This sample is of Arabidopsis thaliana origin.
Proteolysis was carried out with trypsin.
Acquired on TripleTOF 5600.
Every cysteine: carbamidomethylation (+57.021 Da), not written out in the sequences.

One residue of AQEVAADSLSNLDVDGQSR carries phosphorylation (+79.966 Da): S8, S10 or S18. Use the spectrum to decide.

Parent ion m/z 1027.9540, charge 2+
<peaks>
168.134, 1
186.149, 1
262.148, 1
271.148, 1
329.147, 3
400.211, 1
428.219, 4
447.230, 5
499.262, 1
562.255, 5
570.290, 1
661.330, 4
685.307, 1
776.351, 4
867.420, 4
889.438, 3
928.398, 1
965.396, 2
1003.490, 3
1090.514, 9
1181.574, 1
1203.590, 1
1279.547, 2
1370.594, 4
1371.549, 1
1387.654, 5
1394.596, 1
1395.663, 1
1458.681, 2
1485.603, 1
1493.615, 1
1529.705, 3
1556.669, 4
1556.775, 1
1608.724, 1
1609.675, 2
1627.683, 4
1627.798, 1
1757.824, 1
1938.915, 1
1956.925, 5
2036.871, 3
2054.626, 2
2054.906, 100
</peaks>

S8 is the modified position, so the peptide reads AQEVAADS[Phospho]LSNLDVDGQSR. The site that agrees with b9 at 965.396, y10 at 1090.514 and y11 at 1203.590 is S8 and not S10. The signal assigned to y4 at 447.230, y5 at 562.255 and y10 at 1090.514 is compatible with S8 and not with S18.

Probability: 0.99
Annotation: 2054.906 precursor, 1090.514 y10, 562.255 y5, 447.230 y4, 1387.654 y13-H3PO4, 661.330 y6, 1627.683 y15, 1556.669 y14, 1370.594 y12, 428.219 b4, 776.351 y7, 867.420 b9-H3PO4, 329.147 b3, 1003.490 y9, 1529.705 y15-H3PO4, 889.438 y8, 1609.675 y15-H2O, 1279.547 b12, 1458.681 y14-H3PO4, 965.396 b9, 1485.603 y13, 262.148 y2, 570.290 b6, 685.307 b7, 1181.574 b12-H3PO4, 1203.590 y11, 928.398 y17++, 1394.596 b13, 1395.663 b14-H3PO4, 1757.824 y17-H3PO4